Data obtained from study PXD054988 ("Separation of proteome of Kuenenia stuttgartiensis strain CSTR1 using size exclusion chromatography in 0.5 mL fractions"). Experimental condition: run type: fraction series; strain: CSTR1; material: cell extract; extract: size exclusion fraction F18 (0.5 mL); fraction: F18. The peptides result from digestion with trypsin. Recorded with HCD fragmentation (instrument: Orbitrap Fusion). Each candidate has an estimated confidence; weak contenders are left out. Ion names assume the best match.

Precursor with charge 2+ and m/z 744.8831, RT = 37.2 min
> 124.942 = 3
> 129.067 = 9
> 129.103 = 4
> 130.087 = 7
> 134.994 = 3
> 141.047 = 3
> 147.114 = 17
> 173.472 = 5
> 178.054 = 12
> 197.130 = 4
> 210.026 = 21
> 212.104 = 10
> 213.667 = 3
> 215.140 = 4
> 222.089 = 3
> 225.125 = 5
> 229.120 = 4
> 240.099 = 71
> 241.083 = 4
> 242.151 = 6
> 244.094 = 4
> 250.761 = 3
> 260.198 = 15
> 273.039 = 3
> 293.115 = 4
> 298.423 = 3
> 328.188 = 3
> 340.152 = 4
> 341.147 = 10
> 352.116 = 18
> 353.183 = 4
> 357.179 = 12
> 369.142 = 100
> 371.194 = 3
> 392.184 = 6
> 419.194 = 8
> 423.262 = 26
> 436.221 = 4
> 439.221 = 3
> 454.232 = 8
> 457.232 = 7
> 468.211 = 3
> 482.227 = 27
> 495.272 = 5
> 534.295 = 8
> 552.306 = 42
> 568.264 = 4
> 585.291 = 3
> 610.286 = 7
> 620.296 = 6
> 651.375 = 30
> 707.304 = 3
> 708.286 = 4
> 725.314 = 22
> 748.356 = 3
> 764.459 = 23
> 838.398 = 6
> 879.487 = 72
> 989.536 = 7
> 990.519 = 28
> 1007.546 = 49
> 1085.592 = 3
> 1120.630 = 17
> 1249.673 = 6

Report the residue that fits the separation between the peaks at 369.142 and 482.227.
Subtraction gives 113.085, which matches the residue mass of leucine or isoleucine (L/I) (113.084).

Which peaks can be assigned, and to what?
147.114 (y1), 260.198 (y2), 423.262 (y3), 552.306 (y4), 651.375 (y5), 764.459 (y6), 879.487 (y7), 1007.546 (y8), 1120.630 (y9), 1249.673 (y10), 240.099 (b2), 369.142 (b3), 482.227 (b4), 610.286 (b5), 725.314 (b6), 838.398 (b7), 129.103 (y1-H2O), 130.087 (y1-NH3), 534.295 (y4-H2O), 989.536 (y8-H2O), 990.519 (y8-NH3), 495.272 (y8-H2O++), 222.089 (b2-H2O), 352.116 (b3-NH3), 707.304 (b6-H2O), 708.286 (b6-NH3), 212.104 (a2), 341.147 (a3), 454.232 (a4), 229.120 (internal DL), 242.151 (internal LQ), 244.094 (internal QD), 293.115 (internal EY), 328.188 (internal DLV), 353.183 (internal QEL-H2O), 357.179 (internal LQD), 371.194 (internal QEL), 392.184 (internal VEY), 457.232 (internal DLVE)

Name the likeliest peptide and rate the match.
* [-17.0265]-QQELQDLVEYLK [0.99]

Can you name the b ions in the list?
b2, b3, b4, b5, b6 and b7.